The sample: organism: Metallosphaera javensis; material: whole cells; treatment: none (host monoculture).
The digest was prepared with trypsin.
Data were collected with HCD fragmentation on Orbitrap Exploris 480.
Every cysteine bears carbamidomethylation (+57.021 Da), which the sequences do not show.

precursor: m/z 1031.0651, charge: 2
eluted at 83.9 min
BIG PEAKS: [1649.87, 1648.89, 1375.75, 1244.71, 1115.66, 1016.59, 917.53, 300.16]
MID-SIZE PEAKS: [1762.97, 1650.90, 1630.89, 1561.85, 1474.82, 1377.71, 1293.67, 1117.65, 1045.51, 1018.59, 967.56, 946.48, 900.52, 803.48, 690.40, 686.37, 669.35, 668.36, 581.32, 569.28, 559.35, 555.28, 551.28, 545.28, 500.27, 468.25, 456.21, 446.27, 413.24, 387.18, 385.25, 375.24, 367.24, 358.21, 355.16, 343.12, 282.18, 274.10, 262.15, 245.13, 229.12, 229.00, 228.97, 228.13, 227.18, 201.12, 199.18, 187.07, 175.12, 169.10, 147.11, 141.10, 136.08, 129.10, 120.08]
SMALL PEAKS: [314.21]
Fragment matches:
y1 +R	175.12
y2 +S	262.15
y3 +L	375.24
y4 +A	446.27
y5 +L	559.35
y6 +M	690.40
y7 +L	803.48
y8 +N	917.53
y9 +V	1016.59
y10 +V	1115.66
y11 +E	1244.71
y14 +AVM[Oxidation]	1561.85
y15 +S	1648.89
b2 +AD	187.07
b3 +L	300.16
b4 +I	413.24
b5 +S	500.27
y2-NH3	245.13
y3-NH3	358.21
y15-H2O	1630.89
internal LI-CO	199.18
internal IS	201.12
internal LI	227.18
internal NL	228.13
internal DL	229.12
internal LIS	314.21
Candidate sequences: {"ADLISAVM[Oxidation]EVVNLMLALSR": "good"}
Modified residues: oxidation on M8 | Precursor error: +7.1 ppm | Backbone bonds with an ion: 15 of 18